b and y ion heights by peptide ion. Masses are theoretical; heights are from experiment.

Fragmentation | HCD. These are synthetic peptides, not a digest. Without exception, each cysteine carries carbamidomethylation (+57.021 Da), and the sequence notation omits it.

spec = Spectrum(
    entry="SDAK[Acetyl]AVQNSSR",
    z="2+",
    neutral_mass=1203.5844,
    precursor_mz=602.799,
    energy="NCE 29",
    peaks={
    761.3900: (100, "y7"),
    690.3529: (55, "y6"),
    591.2845: (46, "y5"),
    444.2089: (21, "b4"),
    463.2259: (17, "y4"),
    515.2460: (16, "b5"),
    466.2514: (15, "y8(2+)"),
    931.4955: (15, "y8"),
    203.0663: (12, "b2"),
    501.7700: (9, "y9(2+)"),
    274.1034: (8, "b3"),
    349.1830: (7, "y3"),
    262.1510: (5, "y2"),
    614.3144: (5, "b6"),
    1002.5327: (5, "y9"),
    175.1190: (3, "y1")
}
)

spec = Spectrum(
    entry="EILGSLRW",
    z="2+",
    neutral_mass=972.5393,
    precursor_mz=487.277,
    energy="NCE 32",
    peaks={
    618.3358: (100, "y5"),
    731.4199: (87, "y6"),
    561.3143: (16, "y4"),
    243.1339: (15, "b2"),
    474.2823: (7, "y3"),
    205.0972: (6, "y1"),
    361.1983: (5, "y2"),
    366.2136: (2, "y6(2+)"),
    844.5040: (2, "y7")
}
)

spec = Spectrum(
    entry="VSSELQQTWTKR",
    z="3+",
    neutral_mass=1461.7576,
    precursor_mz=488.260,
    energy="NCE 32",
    peaks={
    682.3519: (100, "y11(2+)"),
    819.4471: (77, "y6"),
    638.8359: (65, "y10(2+)"),
    947.5057: (59, "y7"),
    691.3886: (58, "y5"),
    530.7985: (52, "y8(2+)"),
    590.3409: (33, "y4"),
    187.1077: (27, "b2"),
    404.2616: (27, "y3"),
    175.1190: (24, "y1"),
    595.3198: (23, "y9(2+)"),
    1060.5898: (21, "y8"),
    474.2565: (14, "y7(2+)"),
    303.2139: (8, "y2"),
    1189.6324: (4, "y9"),
    410.2272: (3, "y6(2+)"),
    403.1823: (2, "b4"),
    644.3250: (2, "b6"),
    346.1979: (1, "y5(2+)")
}
)